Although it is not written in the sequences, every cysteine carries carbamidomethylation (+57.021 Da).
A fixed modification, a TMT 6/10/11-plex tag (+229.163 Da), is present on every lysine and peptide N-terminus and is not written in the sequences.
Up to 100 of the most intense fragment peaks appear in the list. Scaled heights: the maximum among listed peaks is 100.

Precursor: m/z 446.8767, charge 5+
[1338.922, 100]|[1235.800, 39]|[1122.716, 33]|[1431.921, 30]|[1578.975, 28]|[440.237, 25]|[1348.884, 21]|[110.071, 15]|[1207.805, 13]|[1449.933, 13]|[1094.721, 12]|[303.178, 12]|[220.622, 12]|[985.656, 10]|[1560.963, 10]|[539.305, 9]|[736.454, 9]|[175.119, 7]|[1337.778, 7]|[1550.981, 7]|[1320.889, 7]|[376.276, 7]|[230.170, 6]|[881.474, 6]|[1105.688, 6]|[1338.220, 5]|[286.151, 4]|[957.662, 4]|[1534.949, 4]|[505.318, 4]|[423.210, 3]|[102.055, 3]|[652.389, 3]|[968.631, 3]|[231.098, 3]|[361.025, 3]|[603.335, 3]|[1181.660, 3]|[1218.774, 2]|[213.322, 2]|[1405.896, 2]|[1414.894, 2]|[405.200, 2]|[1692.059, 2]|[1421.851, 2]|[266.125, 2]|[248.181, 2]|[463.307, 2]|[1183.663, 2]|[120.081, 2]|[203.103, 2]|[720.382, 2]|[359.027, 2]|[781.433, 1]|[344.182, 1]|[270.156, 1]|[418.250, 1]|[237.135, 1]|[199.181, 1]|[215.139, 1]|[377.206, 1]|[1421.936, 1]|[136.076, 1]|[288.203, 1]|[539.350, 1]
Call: RKLEHLITELVHQR
ID confidence: confident
Modifications: only the fixed ones
Calculated mass: 2229.3475 Da
Precursor mass error: -0.2 ppm
Bonds covered: 10 of 13
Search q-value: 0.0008
Protein: Cytoplasmic dynein 1 heavy chain 1 (DYNC1H1, Q14204)
Residues: 1806-1819
Matched peaks: b6 1235.800, b5 1122.716, b8-18 1431.921, b9 1578.975, y3 440.237, b7 1348.884, imm(H) 110.071, a6 1207.805, b8 1449.933, a5 1094.721, y2 303.178, y3(2+) 220.622, b4 985.656, b9-18 1560.963, y4 539.305, y1 175.119, a9 1550.981, a7 1320.889, whole tag 230.170, b5-17 1105.688, y2-17 286.151, a4 957.662, y3-17 423.210, imm(E) 102.055, y5 652.389, b4-17 968.631, internal TE 231.098, b6-17 1218.774, b10 1692.059, internal HQ 266.125, internal TE-28 203.103, y6 781.433, internal ITE 344.182, y4(2+) 270.156, internal VH 237.135, internal IT 215.139, a8 1421.936

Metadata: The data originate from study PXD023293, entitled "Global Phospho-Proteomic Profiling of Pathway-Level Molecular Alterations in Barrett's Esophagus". Taxon: Homo sapiens. Conditions of this sample: material: esophageal biopsy; multiplexed: Barrett's esophagus, paired adjacent normal and non-Barrett's control biopsies. The proteins were cleaved with trypsin. Data were collected on Q Exactive HF-X. Fragments with a clear isotope pattern were recalculated as singly charged ions.